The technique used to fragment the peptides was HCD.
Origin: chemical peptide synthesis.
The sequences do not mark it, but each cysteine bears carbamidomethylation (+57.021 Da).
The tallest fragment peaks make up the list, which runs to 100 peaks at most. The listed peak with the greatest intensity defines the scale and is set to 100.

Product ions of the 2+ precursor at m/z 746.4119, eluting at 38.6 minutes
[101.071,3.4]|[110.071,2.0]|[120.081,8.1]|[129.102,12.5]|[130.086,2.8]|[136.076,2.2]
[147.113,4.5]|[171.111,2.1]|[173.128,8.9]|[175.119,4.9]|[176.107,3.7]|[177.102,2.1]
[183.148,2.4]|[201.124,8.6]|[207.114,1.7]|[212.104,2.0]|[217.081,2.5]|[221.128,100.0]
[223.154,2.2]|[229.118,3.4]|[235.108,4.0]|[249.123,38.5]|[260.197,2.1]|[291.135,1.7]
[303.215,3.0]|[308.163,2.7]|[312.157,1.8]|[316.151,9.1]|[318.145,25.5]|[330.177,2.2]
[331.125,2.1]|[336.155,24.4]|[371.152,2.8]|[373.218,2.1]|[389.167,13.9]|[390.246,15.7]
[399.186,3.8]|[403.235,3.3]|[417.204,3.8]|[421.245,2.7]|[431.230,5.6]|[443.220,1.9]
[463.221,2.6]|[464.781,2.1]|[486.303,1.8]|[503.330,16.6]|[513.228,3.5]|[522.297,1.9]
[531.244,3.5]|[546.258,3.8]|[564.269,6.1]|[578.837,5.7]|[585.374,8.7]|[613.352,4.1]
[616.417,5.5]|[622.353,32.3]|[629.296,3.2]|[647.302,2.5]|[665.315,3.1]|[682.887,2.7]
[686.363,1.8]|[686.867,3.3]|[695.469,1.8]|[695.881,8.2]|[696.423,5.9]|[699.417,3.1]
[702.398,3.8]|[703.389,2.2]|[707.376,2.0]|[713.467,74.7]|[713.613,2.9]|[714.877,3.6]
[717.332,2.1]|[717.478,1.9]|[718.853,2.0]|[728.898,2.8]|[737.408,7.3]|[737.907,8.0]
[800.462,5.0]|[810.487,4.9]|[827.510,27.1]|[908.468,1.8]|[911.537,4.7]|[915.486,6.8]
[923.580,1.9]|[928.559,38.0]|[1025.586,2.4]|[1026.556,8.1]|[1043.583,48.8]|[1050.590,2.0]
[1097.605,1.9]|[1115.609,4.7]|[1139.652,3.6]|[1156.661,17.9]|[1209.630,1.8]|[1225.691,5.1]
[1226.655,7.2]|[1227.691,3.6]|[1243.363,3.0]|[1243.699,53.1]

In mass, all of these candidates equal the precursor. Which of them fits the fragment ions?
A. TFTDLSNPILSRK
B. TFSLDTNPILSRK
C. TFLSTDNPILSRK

TFSLDTNPILSRK, candidate B. b and y ions that find a matching peak: 12 for A, 20 for B and 14 for C.

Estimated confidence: confident
Assignments:
120.081	immonium F
129.102	y1-18
130.086	y1-17
147.113	y1
173.128	int. SL-28
201.124	int. SL
207.114	int. FS-28
212.104	int. NP
217.081	int. DT
221.128	a2
229.118	int. LD
235.108	int. FS
249.123	b2
303.215	y2
308.163	a3
316.151	int. SLD
318.145	b3-18
331.125	int. DTN
336.155	b3
373.218	y3-17
390.246	y3
431.230	b4-18
463.221	int. FSLD
464.781	y8(2+)
486.303	y4-17
503.330	y4
522.297	y9(2+)
546.258	b5-18
564.269	b5
578.837	y10(2+)
613.352	y11-18(2+)
616.417	y5
622.353	y11(2+)
647.302	b6-18
665.315	b6
695.881	y12(2+)
713.467	y6
737.408	parent-18(2+)
737.907	parent-18(2+)+i
810.487	y7-17
827.510	y7
911.537	y8-17
928.559	y8
1026.556	y9-17
1043.583	y9
1139.652	y10-17
1156.661	y10
1225.691	y11-18
1243.699	y11